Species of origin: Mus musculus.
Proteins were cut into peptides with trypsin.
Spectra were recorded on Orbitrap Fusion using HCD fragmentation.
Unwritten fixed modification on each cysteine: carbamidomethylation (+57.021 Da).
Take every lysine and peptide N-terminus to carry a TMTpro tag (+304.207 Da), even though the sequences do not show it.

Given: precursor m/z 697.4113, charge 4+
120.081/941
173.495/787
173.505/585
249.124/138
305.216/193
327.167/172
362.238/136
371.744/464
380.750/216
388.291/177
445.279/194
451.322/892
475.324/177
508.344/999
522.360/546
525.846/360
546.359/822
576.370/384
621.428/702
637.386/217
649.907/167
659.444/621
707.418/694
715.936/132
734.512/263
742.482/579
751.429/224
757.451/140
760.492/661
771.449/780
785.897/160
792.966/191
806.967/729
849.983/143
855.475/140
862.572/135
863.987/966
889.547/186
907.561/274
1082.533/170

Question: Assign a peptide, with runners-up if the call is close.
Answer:
  KEALTFDQANPTQILGK (high, 99%)

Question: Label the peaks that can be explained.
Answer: 120.081 [imm. F] | 249.124 [int. TF] | 305.216 [tag ion] | 327.167 [int. PTQ] | 451.322 [y1] | 508.344 [y2] | 525.846 [b4++] | 576.370 [b5++] | 621.428 [y3] | 649.907 [b6++] | 707.418 [b7++] | 734.512 [y4] | 771.449 [b8++] | 806.967 [b9++] | 855.475 [b10-NH3++] | 862.572 [y5] | 863.987 [b10++]

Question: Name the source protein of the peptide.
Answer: Phospholipase A-2-activating protein (Plaa, P27612), residues 538 to 554.